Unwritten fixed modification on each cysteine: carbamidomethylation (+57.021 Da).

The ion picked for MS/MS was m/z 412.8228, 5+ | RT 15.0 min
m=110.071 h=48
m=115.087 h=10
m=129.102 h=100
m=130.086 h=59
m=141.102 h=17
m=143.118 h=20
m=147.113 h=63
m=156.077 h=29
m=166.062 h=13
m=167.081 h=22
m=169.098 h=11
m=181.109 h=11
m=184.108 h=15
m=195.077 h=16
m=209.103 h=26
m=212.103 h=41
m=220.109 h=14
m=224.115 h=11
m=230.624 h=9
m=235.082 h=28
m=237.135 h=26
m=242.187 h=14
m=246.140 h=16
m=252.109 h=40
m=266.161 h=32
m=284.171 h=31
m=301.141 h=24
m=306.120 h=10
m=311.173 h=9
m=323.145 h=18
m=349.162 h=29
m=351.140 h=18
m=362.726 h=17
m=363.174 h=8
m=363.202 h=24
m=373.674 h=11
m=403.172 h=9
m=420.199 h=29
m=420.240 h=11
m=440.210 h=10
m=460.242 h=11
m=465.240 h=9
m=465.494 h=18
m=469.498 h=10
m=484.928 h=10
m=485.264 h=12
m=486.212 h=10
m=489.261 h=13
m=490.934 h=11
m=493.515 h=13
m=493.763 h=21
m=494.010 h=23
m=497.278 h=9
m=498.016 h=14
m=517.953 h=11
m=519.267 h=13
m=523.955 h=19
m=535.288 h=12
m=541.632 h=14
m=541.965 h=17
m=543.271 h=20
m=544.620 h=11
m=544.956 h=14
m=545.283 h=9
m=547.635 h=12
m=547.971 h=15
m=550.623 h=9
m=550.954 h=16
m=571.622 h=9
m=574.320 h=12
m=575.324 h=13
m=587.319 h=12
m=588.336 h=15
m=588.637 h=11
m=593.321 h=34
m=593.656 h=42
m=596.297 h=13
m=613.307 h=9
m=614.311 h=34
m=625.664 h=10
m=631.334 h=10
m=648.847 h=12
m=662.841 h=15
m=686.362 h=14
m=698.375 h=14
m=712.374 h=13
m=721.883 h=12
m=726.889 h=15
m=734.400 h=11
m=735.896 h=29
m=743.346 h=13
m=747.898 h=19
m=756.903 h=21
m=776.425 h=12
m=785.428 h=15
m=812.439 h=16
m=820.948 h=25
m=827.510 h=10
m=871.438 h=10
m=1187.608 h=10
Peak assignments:
imm(H)	110.071
y1-H2O+	129.102
y1-NH3+	130.086
a2+	141.102
y1+	147.113
b2+	169.098
y2-H2O+	266.161
y2+	284.171
NHA internal	323.145
PNH internal	349.162
y6-H2O++	363.174
b4-NH3+	403.172
b4+	420.199
y12+++	490.934
PNHAV internal	519.267
y13+++	523.955
y4+	543.271
y14+++	547.635
y14+++ isotope	547.971
y15+++	593.321
y15+++ isotope	593.656
y5+	614.311
y16+++	631.334
y11++	686.362
y12-H2O++	726.889
y12++	735.896
y6+	743.346
y13-H2O++	776.425
y13++	785.428
y14-NH3++	812.439
y14++	820.948
y7+	871.438
First choice: APNHAVVTRKDKEACVHK
Chance of being right: 99%
Mods: only the fixed ones | Calculated mass: 2059.0745 Da | Mass error: +1.5 ppm | Bonds covered: 12 of 17 | Protein: Serotransferrin (TF, P02787) | Measured neutral mass: 2059.078 Da

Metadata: Organism of origin: Homo sapiens. Recorded for this sample: clinical group: histologically normal; time: adult; material: gallbladder; extract: basic reversed-phase peptide fractionation; method: basic reversed-phase fractionation, LTQ Orbitrap Elite; fraction: 18. Peptides were produced with trypsin as the protease. These are HCD spectra.